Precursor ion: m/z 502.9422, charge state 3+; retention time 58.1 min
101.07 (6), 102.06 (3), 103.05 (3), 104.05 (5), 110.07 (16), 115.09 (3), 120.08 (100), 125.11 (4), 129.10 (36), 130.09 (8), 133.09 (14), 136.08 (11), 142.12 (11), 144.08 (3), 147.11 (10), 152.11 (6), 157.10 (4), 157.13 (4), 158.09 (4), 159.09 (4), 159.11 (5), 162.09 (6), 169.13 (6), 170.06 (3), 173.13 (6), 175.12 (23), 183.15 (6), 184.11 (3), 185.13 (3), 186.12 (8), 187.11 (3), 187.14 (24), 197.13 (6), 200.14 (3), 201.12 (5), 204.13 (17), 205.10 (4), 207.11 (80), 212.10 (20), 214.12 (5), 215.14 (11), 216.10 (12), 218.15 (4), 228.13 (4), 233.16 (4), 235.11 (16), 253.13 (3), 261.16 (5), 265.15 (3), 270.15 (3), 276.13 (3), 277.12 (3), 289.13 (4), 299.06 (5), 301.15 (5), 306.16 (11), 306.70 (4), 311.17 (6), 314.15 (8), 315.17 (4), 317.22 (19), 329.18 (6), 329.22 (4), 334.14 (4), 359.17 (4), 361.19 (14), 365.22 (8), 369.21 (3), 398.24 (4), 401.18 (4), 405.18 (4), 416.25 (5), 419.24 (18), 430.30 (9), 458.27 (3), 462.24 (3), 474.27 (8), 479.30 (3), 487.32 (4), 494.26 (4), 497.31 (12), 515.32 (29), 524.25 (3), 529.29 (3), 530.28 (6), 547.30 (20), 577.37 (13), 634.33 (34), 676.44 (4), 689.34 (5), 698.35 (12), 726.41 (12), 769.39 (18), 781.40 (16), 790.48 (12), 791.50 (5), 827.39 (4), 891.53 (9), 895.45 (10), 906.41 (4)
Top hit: KTVSVPNFSQIMR
ID confidence: 99%
Lower-ranked matches: none
Modifications: none
Chemical formula: C66H111N19O19S
Monoisotopic mass: 1505.8024 Da
Precursor error: +1.5 ppm
Explained intensity: 36%
Backbone bonds with an ion: 10 of 12
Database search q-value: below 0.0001
Species: Drosophila melanogaster
Precursor neutral mass: 1505.805 Da
Peak assignments: y(1) at 175.12, y(2) at 306.16, y(3) at 419.24, y(4) at 547.30, y(5) at 634.33, y(6) at 781.40, y(7) at 895.45, b(3) at 329.22, b(4) at 416.25, b(5) at 515.32, b(7) at 726.41, y(1)-NH3 at 158.09, y(2)-NH3 at 289.13, y(4)-H2O at 529.29, y(4)-NH3 at 530.28, b(4)-H2O at 398.24, b(5)-H2O at 497.31, a(5) at 487.32, VPN internal at 311.17, SQI internal at 329.18, PNF internal at 359.17, immonium Q at 101.07, immonium M at 104.05, immonium F at 120.08

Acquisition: This one is from Drosophila melanogaster. Digested with trypsin. Recorded with HCD fragmentation (instrument: Q Exactive).